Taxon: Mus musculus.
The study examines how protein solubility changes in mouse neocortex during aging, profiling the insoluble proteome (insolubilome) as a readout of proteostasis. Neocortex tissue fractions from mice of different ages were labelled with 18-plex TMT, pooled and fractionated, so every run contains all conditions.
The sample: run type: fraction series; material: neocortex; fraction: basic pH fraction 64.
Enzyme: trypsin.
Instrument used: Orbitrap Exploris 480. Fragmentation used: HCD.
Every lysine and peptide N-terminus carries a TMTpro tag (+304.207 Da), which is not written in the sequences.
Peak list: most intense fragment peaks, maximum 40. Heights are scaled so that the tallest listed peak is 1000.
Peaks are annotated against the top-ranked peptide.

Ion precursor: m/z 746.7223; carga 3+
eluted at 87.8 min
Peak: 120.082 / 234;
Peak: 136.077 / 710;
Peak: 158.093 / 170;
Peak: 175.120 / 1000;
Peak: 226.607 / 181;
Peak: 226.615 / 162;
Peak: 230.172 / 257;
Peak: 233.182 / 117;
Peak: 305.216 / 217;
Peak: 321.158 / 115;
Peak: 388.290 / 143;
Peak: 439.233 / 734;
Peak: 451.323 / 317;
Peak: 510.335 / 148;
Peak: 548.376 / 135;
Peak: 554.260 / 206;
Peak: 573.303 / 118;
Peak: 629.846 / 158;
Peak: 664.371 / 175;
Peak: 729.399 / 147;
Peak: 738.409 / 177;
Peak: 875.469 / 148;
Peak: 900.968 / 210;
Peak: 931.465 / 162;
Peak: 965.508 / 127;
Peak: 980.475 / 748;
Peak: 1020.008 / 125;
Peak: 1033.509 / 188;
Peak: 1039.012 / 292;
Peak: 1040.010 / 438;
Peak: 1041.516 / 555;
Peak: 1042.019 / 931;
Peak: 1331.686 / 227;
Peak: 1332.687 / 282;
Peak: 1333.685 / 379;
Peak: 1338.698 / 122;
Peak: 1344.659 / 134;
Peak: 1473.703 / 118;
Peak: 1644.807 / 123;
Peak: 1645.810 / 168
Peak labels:
  175.120 y1
  439.233 y3
  554.260 y4
  980.475 y8
  573.303 b7++
  629.846 b8++
  158.093 y1-NH3
  321.158 y2-NH3
  965.508 b6-NH3
  1338.698 b9-NH3
  120.082 immonium F
  136.077 immonium Y
  305.216 whole tag
Suggested sequence: GTFRESYIPTVEDTYR
Match confidence: good
Modified residues: only the fixed ones | Elemental formula: C94[13C]7H153N23[15N]2O32 | Calculated mass: 2237.1289 Da | Error: +7.2 ppm | Bond coverage: 5 of 15 | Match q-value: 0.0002 | Source protein: GTP-binding protein Di-Ras2 (Diras2, Q5PR73) | Protein positions: 30-45 | Taxon: Mus musculus | Observed mass: 2237.145 Da